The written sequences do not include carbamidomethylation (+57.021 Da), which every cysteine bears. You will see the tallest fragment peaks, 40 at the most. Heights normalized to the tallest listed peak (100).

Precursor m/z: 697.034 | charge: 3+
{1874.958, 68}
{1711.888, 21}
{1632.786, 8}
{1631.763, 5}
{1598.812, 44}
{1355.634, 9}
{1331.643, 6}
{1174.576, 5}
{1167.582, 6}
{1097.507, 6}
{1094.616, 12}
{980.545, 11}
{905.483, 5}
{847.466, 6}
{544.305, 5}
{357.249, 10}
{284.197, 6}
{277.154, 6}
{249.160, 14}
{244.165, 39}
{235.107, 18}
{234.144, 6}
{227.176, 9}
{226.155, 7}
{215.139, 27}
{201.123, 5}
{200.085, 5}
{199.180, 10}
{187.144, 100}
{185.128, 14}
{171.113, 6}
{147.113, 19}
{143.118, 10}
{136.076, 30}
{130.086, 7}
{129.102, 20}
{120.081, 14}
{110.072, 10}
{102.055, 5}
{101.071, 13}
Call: TIYISENGPRLSVDTAQPK
Reliability: good, 90%
PTMs: none
Molecular formula: C91H149N25O31
Monoisotopic mass: 2088.0851 Da
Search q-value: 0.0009
Protein match: Hyaluronan and proteoglycan link protein 1 (hapln1b, E7FBW8)
Residues: 31-49
Protein's organism: Danio rerio
Measured neutral mass: 2088.080 Da
Residues the ladder does not order: T1-I2, S5-D14, T15-Q17
Interpreted peaks: a2 = 187.14, y17 = 1874.96, y15 = 1598.81, y2 = 244.17, imm Y = 136.08, b2 = 215.14, y16 = 1711.89, y1-18 = 129.10, y1 = 147.11, internal IY-28 = 249.16, imm Q = 101.07, y1-17 = 130.09, y2-18 = 226.16, internal IY = 277.15, internal IS = 201.12, imm E = 102.06, y5 = 544.31

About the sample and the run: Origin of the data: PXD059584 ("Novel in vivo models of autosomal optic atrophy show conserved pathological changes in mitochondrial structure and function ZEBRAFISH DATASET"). The sample was sourced from Danio rerio. Recorded for this sample: material: larval heads. Digested with trypsin. The experiment used Q Exactive as its mass spectrometer. Fragments with a clear isotope pattern were recalculated as singly charged ions.